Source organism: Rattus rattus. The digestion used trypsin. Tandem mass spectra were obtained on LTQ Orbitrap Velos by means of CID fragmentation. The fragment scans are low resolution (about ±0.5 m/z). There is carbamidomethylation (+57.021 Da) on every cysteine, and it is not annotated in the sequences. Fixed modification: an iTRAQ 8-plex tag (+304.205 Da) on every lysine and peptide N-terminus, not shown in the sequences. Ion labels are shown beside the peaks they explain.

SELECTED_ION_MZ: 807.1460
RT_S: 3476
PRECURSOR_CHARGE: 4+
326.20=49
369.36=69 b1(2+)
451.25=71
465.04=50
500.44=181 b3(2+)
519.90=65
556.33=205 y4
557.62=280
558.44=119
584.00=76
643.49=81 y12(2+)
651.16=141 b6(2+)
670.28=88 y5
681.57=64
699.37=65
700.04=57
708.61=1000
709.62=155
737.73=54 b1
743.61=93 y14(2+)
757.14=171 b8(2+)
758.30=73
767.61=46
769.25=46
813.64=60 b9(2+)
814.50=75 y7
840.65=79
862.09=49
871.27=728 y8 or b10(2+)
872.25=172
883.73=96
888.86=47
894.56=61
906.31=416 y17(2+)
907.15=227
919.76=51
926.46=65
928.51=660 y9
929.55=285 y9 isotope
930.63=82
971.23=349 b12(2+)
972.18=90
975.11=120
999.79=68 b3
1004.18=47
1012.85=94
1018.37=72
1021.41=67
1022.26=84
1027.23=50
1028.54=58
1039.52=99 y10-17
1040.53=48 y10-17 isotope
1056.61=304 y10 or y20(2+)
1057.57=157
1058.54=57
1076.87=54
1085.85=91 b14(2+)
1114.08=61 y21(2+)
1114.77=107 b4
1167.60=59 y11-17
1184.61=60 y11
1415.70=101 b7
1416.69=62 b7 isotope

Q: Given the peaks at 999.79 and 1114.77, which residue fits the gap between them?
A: The peaks are 114.98 apart, matching aspartate (D) with residue mass 115.03.

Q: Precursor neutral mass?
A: The value is 3224.555 Da, the product of (m/z − 1.00728) and 4.

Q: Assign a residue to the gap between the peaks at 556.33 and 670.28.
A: Between the peaks lies a gap of 113.95, matching asparagine (N), for which the residue mass is 114.04.

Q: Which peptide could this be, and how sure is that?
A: KFDDGEDPLDAETQQGGGSNPFHR
Confidence: confident

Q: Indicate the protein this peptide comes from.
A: DnaJ homolog subfamily C member 3 (Dnajc3, Q9R0T3, Rattus norvegicus), residues 457 to 480.

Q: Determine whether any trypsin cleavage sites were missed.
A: Yes, 1: after K1.

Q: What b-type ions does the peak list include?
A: b1, b3, b4, b6, b7, b8, b9, b12 and b14.

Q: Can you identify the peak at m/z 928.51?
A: m/z 928.51: y9, the last 9 residues (GGGSNPFHR), charge 1+.